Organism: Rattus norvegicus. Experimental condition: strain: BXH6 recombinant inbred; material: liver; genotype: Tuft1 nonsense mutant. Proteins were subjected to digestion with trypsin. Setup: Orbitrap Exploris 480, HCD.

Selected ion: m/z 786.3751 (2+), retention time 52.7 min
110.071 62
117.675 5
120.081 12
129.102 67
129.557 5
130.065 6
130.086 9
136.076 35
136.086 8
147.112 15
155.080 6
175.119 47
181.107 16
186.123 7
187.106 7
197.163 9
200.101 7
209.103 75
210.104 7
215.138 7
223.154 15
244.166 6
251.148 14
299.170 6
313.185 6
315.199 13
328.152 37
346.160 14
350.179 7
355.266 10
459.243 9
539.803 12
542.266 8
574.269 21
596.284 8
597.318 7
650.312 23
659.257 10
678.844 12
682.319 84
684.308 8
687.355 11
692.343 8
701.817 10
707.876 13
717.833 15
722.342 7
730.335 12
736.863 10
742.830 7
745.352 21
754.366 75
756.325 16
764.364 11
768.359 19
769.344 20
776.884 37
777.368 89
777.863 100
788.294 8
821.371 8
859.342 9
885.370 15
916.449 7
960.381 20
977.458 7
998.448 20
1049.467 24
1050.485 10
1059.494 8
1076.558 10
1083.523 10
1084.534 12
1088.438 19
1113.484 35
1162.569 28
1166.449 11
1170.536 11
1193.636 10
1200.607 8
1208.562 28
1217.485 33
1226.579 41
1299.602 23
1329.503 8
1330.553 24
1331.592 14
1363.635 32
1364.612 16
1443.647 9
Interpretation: KLIEQTAEYAC[Methylthio]TR
Assignment confidence: good, 90%
Modifications: methylthio (MMTS) blocking on C11; Molecular formula: C66H110N18O22S2; Theoretical neutral mass: 1570.7483 Da; From protein: Complex I assembly factor ACAD9, mitochondrial (Acad9, B1WC61); Measured neutral mass: 1570.736 Da
Interpreted peaks:
m/z 777.863: precursor-NH3^2
m/z 777.368: precursor-H2O^2
m/z 175.119: y1
m/z 136.076: imm Y
m/z 1217.485: y10
m/z 1330.553: y11
m/z 960.381: y8
m/z 1088.438: y9
m/z 1076.558: b9
m/z 355.266: b3
m/z 659.257: y5
m/z 859.342: y7
m/z 1443.647: y12
m/z 788.294: y6
m/z 722.342: y12^2